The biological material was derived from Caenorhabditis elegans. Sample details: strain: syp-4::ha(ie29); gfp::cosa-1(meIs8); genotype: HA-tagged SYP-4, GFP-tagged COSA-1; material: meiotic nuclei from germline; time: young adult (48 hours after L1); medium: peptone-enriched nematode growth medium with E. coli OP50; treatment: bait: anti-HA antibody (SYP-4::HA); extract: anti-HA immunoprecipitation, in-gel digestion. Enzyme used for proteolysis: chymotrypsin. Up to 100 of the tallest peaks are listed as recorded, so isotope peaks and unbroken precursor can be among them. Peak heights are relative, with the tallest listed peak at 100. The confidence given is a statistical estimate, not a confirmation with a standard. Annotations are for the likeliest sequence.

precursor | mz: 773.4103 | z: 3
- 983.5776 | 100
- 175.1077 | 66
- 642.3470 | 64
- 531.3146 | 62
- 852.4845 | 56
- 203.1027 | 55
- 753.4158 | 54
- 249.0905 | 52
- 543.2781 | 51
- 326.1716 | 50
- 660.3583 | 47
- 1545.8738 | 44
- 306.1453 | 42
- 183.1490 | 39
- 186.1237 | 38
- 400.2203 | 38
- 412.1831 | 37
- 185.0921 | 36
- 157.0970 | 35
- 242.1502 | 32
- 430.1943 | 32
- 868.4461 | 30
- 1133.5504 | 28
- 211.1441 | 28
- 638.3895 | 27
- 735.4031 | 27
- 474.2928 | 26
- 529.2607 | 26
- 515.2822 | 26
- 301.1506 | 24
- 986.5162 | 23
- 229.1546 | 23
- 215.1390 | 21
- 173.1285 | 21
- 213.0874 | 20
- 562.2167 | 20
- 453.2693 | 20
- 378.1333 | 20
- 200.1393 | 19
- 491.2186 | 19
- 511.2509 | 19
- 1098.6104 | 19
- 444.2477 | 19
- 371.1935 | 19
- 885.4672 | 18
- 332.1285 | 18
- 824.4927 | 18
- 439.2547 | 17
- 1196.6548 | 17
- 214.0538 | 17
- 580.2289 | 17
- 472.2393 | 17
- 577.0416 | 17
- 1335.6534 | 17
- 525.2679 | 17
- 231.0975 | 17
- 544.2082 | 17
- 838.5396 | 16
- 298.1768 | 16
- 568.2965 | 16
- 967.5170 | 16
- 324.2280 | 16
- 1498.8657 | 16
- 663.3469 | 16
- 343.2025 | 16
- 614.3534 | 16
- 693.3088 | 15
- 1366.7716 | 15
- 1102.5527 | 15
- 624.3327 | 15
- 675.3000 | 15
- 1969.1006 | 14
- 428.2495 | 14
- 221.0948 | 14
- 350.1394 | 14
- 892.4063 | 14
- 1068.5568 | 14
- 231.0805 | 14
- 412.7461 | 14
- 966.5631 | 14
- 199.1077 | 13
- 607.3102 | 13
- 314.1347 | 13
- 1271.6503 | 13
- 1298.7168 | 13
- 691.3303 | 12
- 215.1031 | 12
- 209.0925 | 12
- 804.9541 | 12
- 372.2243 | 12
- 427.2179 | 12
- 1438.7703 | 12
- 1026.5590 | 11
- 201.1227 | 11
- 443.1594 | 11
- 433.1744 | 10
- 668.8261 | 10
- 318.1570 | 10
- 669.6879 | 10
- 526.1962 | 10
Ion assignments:
- y4, 474.2928
- y5 +G, 531.3146
- y6 +E, 660.3583
- y9 +PLL, 983.5776
- y10 +D, 1098.6104
- y12 +SI, 1298.7168
- y18, 1969.1006
- b2 +TT, 203.1027
- b3 +M[Oxidation], 350.1394
- b5 +TE, 580.2289
- b6 +I, 693.3088
- b8 +QA, 892.4063
- b12, 1335.6534
- y6-H2O, 642.3470
- y9-NH3, 966.5631
- y15-NH3(2+), 804.9541
- b2-H2O, 185.0921
- b3-H2O, 332.1285
- b4-H2O, 433.1744
- b5-H2O, 562.2167
- b6-H2O, 675.3000
- b12-CH4SO, 1271.6503
- b16-H2O(2+), 885.4672
- a2, 175.1077
- int GKD, 301.1506
- int PLL, 324.2280
- int IDP, 326.1716
- int EIQ, 371.1935
- int M[Oxidation]TE, 378.1333
- int GKDV, 400.2203
- int LEGK, 428.2495
- int EGKD, 430.1943
- int IDPL, 439.2547
- int KSID, 444.2477
- int PLLE, 453.2693
- int TEIQ, 472.2393
- int M[Oxidation]TEI, 491.2186
- int PLLEGK, 638.3895
Putative IDs:
1) TTM[Oxidation]TEIQAKSIDPLLEGKDVL (near certain)
PTMs: oxidation on M3 | Monoisotopic mass: 2317.2087 Da | Precursor mass error: +0.2 ppm | Intensity explained: 44% | Cleavages seen: 11 of 20 | Source protein: ATP-dependent RNA helicase (B0511.6, O61815) | Position in protein: 89-109 | Taxon: Caenorhabditis elegans | Order not shown by the fragments: T4-E5, Q7-A8, S10-I11, P13-L15, K18-L21